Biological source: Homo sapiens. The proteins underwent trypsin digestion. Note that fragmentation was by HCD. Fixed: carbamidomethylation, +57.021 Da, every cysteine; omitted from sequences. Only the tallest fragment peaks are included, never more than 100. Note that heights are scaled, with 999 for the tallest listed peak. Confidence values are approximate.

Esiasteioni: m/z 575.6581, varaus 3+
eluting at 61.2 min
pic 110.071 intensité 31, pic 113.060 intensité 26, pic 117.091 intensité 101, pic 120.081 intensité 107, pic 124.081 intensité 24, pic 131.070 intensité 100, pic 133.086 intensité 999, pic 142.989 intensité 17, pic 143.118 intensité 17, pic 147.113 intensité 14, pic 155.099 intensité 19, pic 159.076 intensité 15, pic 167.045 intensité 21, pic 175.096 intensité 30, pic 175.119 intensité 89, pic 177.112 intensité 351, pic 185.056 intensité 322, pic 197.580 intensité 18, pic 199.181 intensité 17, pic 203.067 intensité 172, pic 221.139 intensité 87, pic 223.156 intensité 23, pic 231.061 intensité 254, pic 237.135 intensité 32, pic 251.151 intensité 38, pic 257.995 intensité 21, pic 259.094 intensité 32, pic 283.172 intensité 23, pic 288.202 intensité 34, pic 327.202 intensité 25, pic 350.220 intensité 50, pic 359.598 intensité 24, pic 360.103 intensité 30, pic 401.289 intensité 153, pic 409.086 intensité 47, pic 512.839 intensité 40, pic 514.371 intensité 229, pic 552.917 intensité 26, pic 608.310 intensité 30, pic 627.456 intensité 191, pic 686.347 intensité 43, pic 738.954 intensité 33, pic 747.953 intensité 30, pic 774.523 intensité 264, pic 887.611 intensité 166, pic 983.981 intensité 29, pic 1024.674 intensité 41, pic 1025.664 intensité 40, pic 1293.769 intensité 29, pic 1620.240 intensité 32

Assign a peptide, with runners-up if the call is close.
DDEELVHIFLLILR (near certain, 99%)

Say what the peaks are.
H immonium 110.071
F immonium 120.081
y1 175.119
a2 203.067
int HI-CO 223.156
b2 231.061
int VH 237.135
int HI 251.151
int EE 259.094
y2 288.202
int LVH 350.220
b3 360.103
y3 401.289
y8^2 512.839
y4 514.371
y5 627.456
y12-H2O^2 738.954
y12^2 747.953
y6 774.523
y7 887.611
y8 1024.674

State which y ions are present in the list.
y1, y2, y3, y4, y5, y6, y7, y8 and y12.

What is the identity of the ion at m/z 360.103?
That's b3 at m/z 360.103, in other words the first 3 residues (DDE), charge 1+.

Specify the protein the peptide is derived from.
DNA repair protein complementing XP-C cells (XPC, Q01831), residues 294 to 307.